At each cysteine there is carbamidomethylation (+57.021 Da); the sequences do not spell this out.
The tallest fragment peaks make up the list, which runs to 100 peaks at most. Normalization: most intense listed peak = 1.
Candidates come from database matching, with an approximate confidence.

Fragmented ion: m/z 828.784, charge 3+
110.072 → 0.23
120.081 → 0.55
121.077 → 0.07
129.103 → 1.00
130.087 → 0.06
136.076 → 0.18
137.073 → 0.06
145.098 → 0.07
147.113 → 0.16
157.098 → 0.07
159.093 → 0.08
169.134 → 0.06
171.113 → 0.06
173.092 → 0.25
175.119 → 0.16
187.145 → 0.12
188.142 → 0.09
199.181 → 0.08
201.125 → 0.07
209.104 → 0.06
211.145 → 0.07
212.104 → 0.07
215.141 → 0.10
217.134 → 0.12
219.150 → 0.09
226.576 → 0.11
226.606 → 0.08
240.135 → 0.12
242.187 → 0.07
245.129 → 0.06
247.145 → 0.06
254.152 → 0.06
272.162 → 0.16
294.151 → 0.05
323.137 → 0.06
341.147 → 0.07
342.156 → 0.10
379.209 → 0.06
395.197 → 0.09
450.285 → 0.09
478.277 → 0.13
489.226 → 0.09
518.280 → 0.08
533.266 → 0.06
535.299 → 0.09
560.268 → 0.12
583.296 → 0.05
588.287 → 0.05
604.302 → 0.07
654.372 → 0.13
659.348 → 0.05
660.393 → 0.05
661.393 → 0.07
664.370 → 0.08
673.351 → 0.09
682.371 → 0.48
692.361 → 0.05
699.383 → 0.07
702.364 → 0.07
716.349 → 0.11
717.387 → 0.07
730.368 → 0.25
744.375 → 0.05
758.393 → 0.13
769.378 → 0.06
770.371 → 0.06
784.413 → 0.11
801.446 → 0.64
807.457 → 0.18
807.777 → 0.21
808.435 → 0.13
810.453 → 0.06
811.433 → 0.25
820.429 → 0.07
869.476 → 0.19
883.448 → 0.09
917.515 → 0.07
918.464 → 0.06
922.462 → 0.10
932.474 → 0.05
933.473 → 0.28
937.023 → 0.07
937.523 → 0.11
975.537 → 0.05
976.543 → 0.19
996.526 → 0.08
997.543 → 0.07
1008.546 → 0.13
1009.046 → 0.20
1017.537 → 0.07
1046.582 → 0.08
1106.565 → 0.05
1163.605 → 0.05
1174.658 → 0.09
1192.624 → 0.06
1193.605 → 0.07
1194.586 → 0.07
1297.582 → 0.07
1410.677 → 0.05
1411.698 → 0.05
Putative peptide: (pyro)-QTQKPDLAGLAGFLKPLNDVTM(ox)K (prob. 99%)
PTMs: cyclisation to pyroglutamate on the N-terminus and oxidation on M22
Elemental formula: C111H182N28O34S
Theoretical neutral mass: 2483.3094 Da
Explained intensity: 35%
Bonds covered: 11 of 22
Observed mass: 2483.330 Da
Ions assigned: 147.113 = y_1, 294.151 = y_2, 395.197 = y_3, 933.473 = y_8, 1174.658 = y_10, 810.453 = y_15++, 1008.546 = y_19++, 341.147 = b_3, 922.462 = b_9, 518.280 = b_10++, 1163.605 = b_12, 129.103 = y_1-H2O, 130.087 = y_1-NH3, 869.476 = y_8-CH4SO, 801.446 = y_15-H2O++, 976.543 = y_19-CH4SO++, 323.137 = b_3-H2O, 226.606 = b_4-NH3++, 1017.537 = b_10-H2O, 120.081 = F immonium, 1009.046 = y_19++ isotope

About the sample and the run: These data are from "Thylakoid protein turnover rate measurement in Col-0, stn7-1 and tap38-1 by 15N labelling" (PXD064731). The biological source of the sample is Arabidopsis thaliana. The protein sample was treated with trypsin for digestion. The instrument was Orbitrap Exploris 240, and the fragmentation method was HCD.